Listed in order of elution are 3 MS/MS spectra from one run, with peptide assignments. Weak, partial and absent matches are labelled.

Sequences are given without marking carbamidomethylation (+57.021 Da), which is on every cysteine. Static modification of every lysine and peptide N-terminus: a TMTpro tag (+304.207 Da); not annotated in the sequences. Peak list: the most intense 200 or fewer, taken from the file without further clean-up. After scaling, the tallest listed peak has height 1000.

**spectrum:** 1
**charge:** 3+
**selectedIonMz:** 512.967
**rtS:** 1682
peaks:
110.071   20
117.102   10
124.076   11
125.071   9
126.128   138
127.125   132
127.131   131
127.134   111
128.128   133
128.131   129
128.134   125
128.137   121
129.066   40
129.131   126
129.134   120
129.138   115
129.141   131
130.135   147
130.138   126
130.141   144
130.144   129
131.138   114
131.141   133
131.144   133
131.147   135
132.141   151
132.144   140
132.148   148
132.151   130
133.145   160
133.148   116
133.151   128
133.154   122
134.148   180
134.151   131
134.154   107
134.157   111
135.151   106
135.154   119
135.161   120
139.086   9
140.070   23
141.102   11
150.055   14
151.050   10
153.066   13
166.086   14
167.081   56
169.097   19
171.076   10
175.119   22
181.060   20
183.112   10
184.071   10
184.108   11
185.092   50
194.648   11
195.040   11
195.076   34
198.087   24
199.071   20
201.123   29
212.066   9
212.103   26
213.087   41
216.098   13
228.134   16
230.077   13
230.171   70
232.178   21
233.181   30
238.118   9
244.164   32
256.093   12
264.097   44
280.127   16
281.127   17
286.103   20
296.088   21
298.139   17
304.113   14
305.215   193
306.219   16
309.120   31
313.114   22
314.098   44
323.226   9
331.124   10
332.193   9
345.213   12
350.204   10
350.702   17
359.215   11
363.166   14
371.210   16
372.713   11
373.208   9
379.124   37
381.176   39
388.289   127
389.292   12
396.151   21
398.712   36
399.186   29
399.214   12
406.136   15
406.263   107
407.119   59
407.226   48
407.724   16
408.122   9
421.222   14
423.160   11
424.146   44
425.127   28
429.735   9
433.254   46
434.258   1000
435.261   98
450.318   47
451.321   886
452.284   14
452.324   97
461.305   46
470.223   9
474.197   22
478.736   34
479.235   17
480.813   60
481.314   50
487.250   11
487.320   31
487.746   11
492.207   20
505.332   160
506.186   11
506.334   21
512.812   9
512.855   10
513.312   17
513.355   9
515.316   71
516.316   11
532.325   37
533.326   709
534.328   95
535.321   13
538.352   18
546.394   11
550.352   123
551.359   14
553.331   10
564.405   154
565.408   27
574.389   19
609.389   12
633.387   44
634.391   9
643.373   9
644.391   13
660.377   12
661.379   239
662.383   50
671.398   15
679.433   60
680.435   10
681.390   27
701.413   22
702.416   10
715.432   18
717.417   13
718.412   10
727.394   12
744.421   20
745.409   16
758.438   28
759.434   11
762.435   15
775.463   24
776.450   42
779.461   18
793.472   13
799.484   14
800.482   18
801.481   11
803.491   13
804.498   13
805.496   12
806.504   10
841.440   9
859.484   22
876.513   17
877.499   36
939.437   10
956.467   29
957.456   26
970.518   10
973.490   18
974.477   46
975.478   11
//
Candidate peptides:
#1 EVQT[Dehydrated]NDLK	60%
#2 EVQTND[Dehydrated]LK	15%
Neutral mass: 1535.879 Da
Identified fragments, assuming the first:
* 434.26 = b1
* 451.32 = y1
* 533.33 = b2
* 661.38 = b3
* 305.22 = intact tag
* 134.15 = tag reporter
* 505.33 = a2
* 133.15 = tag reporter
* 564.41 = y2
* 132.14 = tag reporter
* 132.15 = tag reporter
* 130.14 = tag reporter
* 130.14 = tag reporter
* 132.14 = tag reporter
* 126.13 = tag reporter
* 131.15 = tag reporter
* 131.14 = tag reporter
* 128.13 = tag reporter
* 131.14 = tag reporter
* 127.13 = tag reporter
* 127.13 = tag reporter
* 134.15 = tag reporter
* 129.14 = tag reporter
* 132.15 = tag reporter
* 130.14 = tag reporter
* 128.13 = tag reporter
* 133.15 = tag reporter
* 129.13 = tag reporter
* 130.14 = tag reporter
* 128.13 = tag reporter
* 133.15 = tag reporter
* 128.14 = tag reporter
* 129.13 = tag reporter
* 135.16 = tag reporter
* 135.15 = tag reporter
* 133.15 = tag reporter
* 129.14 = tag reporter
* 131.14 = tag reporter
* 134.16 = tag reporter
* 127.13 = tag reporter
* 134.15 = tag reporter
* 406.26 = a1
* 135.15 = tag reporter
* 435.26 = b1 isotope
* 452.32 = y1 isotope
* 534.33 = b2 isotope
* 515.32 = b2-H2O
* 679.43 = y3
* 662.38 = b3 isotope
* 633.39 = a3
* 776.45 = y4-NH3
* 956.47 = b6-NH3
* 565.41 = y2 isotope
* 212.10 = QT[Dehydrated] internal
* 198.09 = T[Dehydrated]N internal
* 775.46 = y4-H2O
* 313.11 = T[Dehydrated]ND internal
* 859.48 = y5-NH3
* 506.33 = a2 isotope
* 744.42 = b4
* 973.49 = b6
* 876.51 = y5
* 228.13 = VQ internal
* 306.22 = intact tag isotope
* 793.47 = y4
* 230.08 = ND internal
* 727.39 = b4-NH3
* 516.32 = b2-H2O isotope
* 546.39 = y2-H2O
* 184.11 = QT[Dehydrated]-CO internal
* 680.44 = y3 isotope
* 643.37 = b3-H2O
* 841.44 = b5-NH3
* 634.39 = a3 isotope

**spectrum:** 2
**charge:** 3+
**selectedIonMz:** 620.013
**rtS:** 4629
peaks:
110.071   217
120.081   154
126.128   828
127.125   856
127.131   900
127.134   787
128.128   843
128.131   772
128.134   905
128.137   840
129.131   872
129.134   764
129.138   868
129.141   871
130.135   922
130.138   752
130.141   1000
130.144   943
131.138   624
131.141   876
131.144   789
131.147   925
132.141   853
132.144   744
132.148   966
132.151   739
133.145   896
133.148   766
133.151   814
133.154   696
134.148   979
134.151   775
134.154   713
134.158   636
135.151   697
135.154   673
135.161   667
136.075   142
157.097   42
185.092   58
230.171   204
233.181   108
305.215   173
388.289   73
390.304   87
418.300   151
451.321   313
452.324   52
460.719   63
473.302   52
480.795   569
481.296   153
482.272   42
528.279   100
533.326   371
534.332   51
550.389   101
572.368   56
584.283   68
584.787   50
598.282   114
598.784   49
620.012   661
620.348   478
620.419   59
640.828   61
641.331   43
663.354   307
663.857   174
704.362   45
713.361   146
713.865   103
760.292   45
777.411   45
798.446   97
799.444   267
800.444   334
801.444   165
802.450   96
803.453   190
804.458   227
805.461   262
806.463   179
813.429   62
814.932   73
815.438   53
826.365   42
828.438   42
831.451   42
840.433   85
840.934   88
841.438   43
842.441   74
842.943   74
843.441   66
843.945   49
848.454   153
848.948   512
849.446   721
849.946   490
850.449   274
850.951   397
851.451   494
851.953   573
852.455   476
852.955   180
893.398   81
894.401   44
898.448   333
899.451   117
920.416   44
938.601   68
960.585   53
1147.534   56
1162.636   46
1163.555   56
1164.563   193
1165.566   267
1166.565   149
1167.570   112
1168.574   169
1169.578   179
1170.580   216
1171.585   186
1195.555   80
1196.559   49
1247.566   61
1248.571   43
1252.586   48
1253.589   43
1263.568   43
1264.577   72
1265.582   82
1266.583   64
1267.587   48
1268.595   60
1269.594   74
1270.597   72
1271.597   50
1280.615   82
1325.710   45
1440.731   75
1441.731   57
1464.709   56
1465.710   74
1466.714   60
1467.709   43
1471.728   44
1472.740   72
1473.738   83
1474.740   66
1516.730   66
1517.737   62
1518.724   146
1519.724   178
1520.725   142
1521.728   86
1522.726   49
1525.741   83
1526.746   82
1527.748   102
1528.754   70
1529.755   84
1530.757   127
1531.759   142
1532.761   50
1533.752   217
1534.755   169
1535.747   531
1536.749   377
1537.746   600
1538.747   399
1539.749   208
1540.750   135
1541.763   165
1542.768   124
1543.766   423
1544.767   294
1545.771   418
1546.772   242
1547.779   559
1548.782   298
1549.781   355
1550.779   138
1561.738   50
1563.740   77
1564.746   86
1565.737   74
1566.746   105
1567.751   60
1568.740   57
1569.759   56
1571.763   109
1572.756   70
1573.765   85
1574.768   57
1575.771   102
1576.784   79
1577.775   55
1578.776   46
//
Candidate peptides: unknown
Neutral mass: 1857.017 Da

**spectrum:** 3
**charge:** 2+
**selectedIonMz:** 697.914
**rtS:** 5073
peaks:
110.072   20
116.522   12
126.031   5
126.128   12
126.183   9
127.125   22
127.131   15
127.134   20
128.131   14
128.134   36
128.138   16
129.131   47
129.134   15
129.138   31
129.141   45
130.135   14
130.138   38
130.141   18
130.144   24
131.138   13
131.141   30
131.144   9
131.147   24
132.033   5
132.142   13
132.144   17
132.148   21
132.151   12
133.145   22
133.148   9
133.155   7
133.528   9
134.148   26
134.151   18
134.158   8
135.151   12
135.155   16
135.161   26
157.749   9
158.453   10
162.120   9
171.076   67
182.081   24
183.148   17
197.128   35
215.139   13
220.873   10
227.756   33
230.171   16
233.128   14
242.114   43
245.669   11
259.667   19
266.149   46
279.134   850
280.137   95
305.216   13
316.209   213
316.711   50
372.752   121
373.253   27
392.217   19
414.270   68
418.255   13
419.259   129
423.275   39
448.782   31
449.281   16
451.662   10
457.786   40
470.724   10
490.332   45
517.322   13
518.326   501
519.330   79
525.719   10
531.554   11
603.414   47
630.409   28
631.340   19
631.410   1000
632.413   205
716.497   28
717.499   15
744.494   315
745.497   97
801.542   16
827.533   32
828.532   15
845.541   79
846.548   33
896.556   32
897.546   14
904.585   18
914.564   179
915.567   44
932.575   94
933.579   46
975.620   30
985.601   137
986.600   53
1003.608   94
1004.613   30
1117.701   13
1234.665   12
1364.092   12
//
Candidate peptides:
#1 NVLITSALPY	99%
Molecular formula: C59[13C]7H108N12[15N]2O18
Matched intensity: 81%
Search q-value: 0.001
Organism: Homo sapiens
Neutral mass: 1393.813 Da
Order not shown by the fragments: none
Identified fragments:
* 631.41 = b3
* 279.13 = y2
* 518.33 = b2
* 744.49 = b4
* 632.41 = b3 isotope
* 914.56 = b6-H2O
* 985.60 = b7-H2O
* 419.26 = b1
* 745.50 = b4 isotope
* 280.14 = y2 isotope
* 932.58 = b6
* 1003.61 = b7
* 519.33 = b2 isotope
* 845.54 = b5
* 986.60 = b7-H2O isotope
* 603.41 = a3
* 129.13 = tag reporter
* 933.58 = b6 isotope
* 490.33 = a2
* 129.14 = tag reporter
* 915.57 = b6-H2O isotope
* 130.14 = tag reporter
* 128.13 = tag reporter
* 197.13 = IT-H2O internal
* 846.55 = b5 isotope
* 827.53 = b5-H2O
* 129.14 = tag reporter
* 131.14 = tag reporter
* 1004.61 = b7 isotope
* 975.62 = a7
* 716.50 = a4
* 134.15 = tag reporter
* 135.16 = tag reporter
* 182.08 = y1
* 131.15 = tag reporter
* 130.14 = tag reporter
* 127.13 = tag reporter
* 133.15 = tag reporter
* 132.15 = tag reporter
* 127.13 = tag reporter
* 392.22 = y3
* 130.14 = tag reporter
* 134.15 = tag reporter
* 904.59 = a6
* 132.14 = tag reporter
* 135.16 = tag reporter
* 128.14 = tag reporter
* 127.13 = tag reporter
* 129.13 = tag reporter
* 828.53 = b5-H2O isotope
* 717.50 = a4 isotope
* 130.14 = tag reporter
* 128.13 = tag reporter
* 131.14 = tag reporter
* 132.14 = tag reporter
* 305.22 = intact tag
* 215.14 = IT internal
* 135.15 = tag reporter
* 126.13 = tag reporter
* 132.15 = tag reporter
* 133.15 = tag reporter
* 131.14 = tag reporter
* 134.16 = tag reporter
* 133.16 = tag reporter

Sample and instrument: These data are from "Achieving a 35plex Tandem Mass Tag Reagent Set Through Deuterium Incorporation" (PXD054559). Taxon: Homo sapiens. The study extends TMTpro isobaric tagging to a 35-plex set by adding deuterium-containing reporter variants, normalising non-deuterated and deuterated channels as separate sub-plexes joined by a bridge channel. The approach was applied to compare protein expression between human cell lines and to a cysteine chemoproteomics experiment for compounds binding Pin1 cysteine-113. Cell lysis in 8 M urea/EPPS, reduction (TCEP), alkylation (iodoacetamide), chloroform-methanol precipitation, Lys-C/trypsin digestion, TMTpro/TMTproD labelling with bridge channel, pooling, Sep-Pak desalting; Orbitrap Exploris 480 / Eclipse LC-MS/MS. Sample details: material: cells. Proteins were cut into peptides with trypsin. For these spectra the fragmentation method was HCD.